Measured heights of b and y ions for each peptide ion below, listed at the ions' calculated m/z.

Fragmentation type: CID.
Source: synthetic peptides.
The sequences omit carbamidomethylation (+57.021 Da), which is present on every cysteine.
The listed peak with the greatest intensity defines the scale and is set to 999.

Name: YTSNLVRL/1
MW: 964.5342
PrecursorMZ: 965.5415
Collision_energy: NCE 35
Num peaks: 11
288.203 30 y2
352.150 40 b3
387.271 40 y3
466.193 60 b4
500.355 80 y4
579.277 200 b5
614.398 110 y5
678.346 130 b6
701.430 120 y6
802.478 60 y7
834.447 999 b7

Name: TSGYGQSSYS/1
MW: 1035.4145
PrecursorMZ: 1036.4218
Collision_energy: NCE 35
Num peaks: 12
409.172 15 b4
443.177 30 y4
466.193 15 b5
571.236 76 y5
594.252 151 b6
628.257 182 y6
681.284 136 b7
768.316 106 b8
791.321 151 y7
848.342 424 y8
931.379 999 b9
935.374 45 y9

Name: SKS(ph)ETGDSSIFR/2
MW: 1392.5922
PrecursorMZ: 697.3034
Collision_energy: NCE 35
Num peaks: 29
216.134 250 b2
322.187 280 y2
362.685 50 y6^2
383.133 140 b3
391.196 20 y7^2
393.139 30 b7^2
435.271 90 y3
436.655 30 b8^2
441.719 30 y8^2
480.171 100 b9^2
506.241 150 y9^2
512.175 170 b4
522.303 170 y4
536.713 60 b10^2
589.740 100 y10^2
609.336 999 y5
610.248 230 b11^2
613.223 140 b5
670.244 430 b6
724.362 80 y6
781.384 340 y7
785.271 280 b7
872.303 60 b8
882.432 480 y8
959.335 30 b9
1011.474 639 y9
1072.419 80 b10
1178.473 50 y10
1219.488 100 b11

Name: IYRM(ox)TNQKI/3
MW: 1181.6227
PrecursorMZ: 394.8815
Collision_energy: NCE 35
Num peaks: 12
132.102 20 y1
260.197 10 y2
277.155 50 b2
290.649 10 b4^2
375.694 10 y6^2
388.255 30 y3
453.745 519 y7^2
462.224 10 b7^2
502.298 30 y4
526.271 80 b8^2
535.277 999 y8^2
923.440 20 b7